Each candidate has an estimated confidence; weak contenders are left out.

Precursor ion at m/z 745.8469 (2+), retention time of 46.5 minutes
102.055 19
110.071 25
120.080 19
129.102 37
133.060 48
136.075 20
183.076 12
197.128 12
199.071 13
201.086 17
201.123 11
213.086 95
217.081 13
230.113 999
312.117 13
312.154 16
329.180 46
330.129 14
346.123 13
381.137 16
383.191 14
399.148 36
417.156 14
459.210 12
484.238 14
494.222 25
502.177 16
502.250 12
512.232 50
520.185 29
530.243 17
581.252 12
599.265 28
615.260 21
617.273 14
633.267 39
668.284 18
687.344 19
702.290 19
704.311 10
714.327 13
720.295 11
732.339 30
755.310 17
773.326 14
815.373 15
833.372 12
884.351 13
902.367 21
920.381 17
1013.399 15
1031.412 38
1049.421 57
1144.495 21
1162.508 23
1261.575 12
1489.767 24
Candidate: EAESISSSEEIVPN
Confidence: 99%
Mods: none
Theoretical neutral mass: 1489.6784 Da
Precursor error: +0.6 ppm
Matched intensity: 78%
Bonds covered: 11 of 13
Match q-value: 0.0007
Organism: Bos taurus
Observed mass: 1489.679 Da
Residues the ladder does not order: E1-A2, S8-E9
Peak labels: a1 at 102.055; y1 at 133.060; b2-H2O at 183.076; internal VP at 197.128; internal ES-H2O at 199.071; b2 at 201.086; internal SI at 201.123; y2-NH3 at 213.086; internal ES at 217.081; y2 at 230.113; b3-H2O at 312.117; y3-NH3 at 312.154; y3 at 329.180; b3 at 330.129; internal SEE at 346.123; b4-H2O at 399.148; b4 at 417.156; internal SEEI at 459.210; a5 at 502.250; b5-H2O at 512.232; b5 at 530.243; b6-H2O at 599.265; b6 at 617.273; b7 at 704.311; b8-H2O at 773.326; b9-H2O at 902.367; b9 at 920.381; b10-H2O at 1031.412; b10 at 1049.421; b11-H2O at 1144.495; b11 at 1162.508; b12 at 1261.575

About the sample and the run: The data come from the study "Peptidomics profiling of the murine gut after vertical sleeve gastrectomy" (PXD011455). Sample from Mus musculus. Sample conditions: extract: 80% acetonitrile supernatant, HLB solid phase extraction, reduced and alkylated peptides. There was no protease digestion in this experiment. Instrument: Q Exactive.